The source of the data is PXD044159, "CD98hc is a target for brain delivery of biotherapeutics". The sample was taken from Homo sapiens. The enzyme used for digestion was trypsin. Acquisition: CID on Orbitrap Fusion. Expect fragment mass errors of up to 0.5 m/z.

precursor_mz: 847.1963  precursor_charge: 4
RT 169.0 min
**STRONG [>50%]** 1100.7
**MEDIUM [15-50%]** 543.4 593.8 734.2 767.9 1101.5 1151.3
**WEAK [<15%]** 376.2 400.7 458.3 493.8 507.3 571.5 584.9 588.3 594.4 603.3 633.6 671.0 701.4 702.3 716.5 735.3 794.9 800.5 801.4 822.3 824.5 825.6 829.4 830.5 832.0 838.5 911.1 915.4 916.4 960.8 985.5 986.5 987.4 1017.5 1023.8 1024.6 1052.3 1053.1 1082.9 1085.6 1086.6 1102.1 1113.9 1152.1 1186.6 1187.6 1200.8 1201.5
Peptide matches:
- [+229.1629]-GWDLVDAVTPGPQPTLEQLEEGGPRPLER (confidence 0.90)
Chemical formula: C147[13C]4H238N39[15N]O48
Precursor mass error: +1.3 ppm
Intensity explained: 76%
Protein: Inverted formin-2 (INF2, Q27J81)
Taxon: Homo sapiens
Matched peaks: 1023.8 y18++, 1052.3 y19++, 1100.7 y20++, 734.2 y20+++, 1151.3 y21++, 767.9 y21+++, 1200.8 y22++, 588.3 b3, 701.4 b4, 800.5 b5, 915.4 b6, 986.5 b7, 493.8 b7++, 1085.6 b8, 543.4 b8++, 1186.6 b9, 593.8 b9++, 832.0 b14++, 702.3 b4 isotope, 801.4 b5 isotope, 916.4 b6 isotope, 987.4 b7 isotope, 1086.6 b8 isotope, 1187.6 b9 isotope